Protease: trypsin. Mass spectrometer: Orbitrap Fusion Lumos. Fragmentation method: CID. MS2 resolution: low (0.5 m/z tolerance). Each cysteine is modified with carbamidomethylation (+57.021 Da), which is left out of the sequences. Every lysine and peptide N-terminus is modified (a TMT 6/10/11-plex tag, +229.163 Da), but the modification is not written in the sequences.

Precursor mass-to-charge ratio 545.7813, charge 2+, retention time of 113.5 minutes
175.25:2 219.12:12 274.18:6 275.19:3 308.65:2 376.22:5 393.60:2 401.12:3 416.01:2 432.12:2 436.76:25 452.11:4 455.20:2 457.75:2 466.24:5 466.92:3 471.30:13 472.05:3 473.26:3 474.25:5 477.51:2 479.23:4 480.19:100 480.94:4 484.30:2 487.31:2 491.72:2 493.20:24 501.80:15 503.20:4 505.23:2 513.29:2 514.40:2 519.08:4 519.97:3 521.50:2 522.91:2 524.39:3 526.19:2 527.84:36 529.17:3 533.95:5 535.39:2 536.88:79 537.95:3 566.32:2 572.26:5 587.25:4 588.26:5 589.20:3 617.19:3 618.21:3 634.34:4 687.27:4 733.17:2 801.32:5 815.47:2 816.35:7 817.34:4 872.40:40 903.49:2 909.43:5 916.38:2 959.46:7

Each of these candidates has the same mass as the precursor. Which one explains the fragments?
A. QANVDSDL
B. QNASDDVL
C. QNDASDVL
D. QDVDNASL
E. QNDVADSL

D

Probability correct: 99%
Ion assignments: 219.12: y2 | 455.20: b2-H2O | 473.26: b2 | 536.88: precursor-H2O++ | 572.26: b3 | 687.27: b4 | 801.32: b5 | 872.40: b6 | 959.46: b7